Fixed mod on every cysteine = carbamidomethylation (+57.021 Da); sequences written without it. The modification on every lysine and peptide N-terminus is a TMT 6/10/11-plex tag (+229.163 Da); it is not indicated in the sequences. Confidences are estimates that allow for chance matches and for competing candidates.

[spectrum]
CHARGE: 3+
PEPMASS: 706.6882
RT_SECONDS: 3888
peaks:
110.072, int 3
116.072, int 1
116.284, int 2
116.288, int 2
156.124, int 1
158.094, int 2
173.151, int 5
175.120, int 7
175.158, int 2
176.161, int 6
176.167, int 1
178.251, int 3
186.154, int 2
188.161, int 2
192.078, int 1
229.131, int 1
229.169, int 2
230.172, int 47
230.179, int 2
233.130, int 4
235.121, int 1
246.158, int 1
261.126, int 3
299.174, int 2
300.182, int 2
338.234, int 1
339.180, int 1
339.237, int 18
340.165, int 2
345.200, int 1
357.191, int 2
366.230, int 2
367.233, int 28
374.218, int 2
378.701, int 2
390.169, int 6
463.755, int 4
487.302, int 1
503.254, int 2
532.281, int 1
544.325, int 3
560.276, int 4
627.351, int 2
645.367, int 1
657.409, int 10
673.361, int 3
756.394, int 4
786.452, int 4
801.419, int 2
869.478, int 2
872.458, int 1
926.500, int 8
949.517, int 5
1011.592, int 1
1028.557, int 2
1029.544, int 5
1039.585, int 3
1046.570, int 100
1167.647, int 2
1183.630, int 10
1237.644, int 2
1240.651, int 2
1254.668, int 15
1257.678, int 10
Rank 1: SNCICPGGDAHCALK
Probability: 0.60
Not ruled out: WVEYENQEDHALAGAR as its M+1 isotope, 0.10
Neutral mass: 2117.043 Da
Interpreted peaks, assuming the first: 110.07 is Imm-H; 230.17 is whole tag; 1237.64 is y10-NH3; 1254.67 is y10
Probably co-isolated: HPYELGIQAR [z=2] - 175.12 is y1; 246.16 is y2; 374.22 is y3; 487.30 is y4; 786.45 is y7; 869.48 is b5; 949.52 is y8

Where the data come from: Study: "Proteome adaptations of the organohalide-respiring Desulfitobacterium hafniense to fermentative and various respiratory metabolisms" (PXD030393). The biological material was derived from Desulfitobacterium hafniense DCB-2. Experimental condition: strain: DCB-2; material: cells; extract: OFF-Gel peptide fraction; fraction: 09. The enzyme used for digestion was trypsin. Note that the data were acquired on Orbitrap Fusion Lumos with HCD fragmentation.